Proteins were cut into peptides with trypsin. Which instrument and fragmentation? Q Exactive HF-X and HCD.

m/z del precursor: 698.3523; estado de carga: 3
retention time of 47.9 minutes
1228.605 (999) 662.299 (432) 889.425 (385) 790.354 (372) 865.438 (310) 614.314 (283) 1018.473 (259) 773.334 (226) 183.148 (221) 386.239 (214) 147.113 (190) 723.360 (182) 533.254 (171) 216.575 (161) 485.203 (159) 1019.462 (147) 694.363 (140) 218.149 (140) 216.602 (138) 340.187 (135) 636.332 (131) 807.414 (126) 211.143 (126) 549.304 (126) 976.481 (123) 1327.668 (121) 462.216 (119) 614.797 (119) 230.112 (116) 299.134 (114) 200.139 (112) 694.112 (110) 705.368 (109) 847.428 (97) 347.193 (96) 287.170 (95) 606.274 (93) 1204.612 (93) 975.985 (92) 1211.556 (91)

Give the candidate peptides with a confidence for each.
1) AASSYSAKVPLEVQEADEAK - 99%

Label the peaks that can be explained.
* 1228.605 = y(11)
* 662.299 = y(6)
* 889.425 = y(8)
* 790.354 = y(7)
* 865.438 = b(9)
* 1018.473 = y(9)
* 773.334 = y(7)-NH3
* 183.148 = internal PL-CO
* 386.239 = internal SAKV
* 147.113 = y(1)
* 533.254 = y(5)
* 218.149 = y(2)
* 340.187 = internal PLE
* 807.414 = y(15)(2+)
* 211.143 = internal PL
* 976.481 = y(18)(2+) iso1
* 1327.668 = y(12)
* 462.216 = y(4)
* 614.797 = y(11)(2+)
* 230.112 = b(3)
* 299.134 = b(4)-H2O
* 200.139 = y(2)-H2O
* 847.428 = b(9)-H2O
* 347.193 = y(3)
* 287.170 = internal SAK
* 1204.612 = b(12)
* 975.985 = y(18)(2+)
* 1211.556 = y(11)-NH3